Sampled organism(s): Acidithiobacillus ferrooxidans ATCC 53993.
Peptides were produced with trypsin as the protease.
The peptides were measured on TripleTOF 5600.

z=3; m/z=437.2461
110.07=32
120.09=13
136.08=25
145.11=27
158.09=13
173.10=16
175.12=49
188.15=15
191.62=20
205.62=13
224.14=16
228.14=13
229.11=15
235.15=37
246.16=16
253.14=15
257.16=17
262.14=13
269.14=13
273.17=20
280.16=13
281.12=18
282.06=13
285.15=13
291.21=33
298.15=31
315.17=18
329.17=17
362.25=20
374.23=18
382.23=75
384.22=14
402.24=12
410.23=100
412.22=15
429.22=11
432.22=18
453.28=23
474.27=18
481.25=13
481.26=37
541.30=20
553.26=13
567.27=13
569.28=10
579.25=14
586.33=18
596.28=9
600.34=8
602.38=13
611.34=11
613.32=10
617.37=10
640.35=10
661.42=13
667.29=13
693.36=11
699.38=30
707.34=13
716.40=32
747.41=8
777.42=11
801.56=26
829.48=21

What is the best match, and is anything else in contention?
1. (+144.10)-AGHALNNSLLR (confidence 0.85)
2. something else (confidence 0.15)

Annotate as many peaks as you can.
imm. H: 110.07
y1-NH3: 158.09
y1: 175.12
a1: 188.15
b3^2+: 205.62
b2: 273.17
a3: 382.23
b3: 410.23
b4: 481.26
y6-NH3: 699.38
y6: 716.40
y7: 829.48

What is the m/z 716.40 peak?
The peak at m/z 716.40 is assigned to y6, which represents the last 6 residues (NNSLLR), charge 1+.

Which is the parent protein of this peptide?
UDP-3-O-acyl-N-acetylglucosamine deacetylase (lpxC, B5ELD7), residues 262 to 272.

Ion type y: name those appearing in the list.
y1, y6 and y7.

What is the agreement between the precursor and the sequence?
The computed m/z is 437.2534; the error is therefore -16.7 ppm.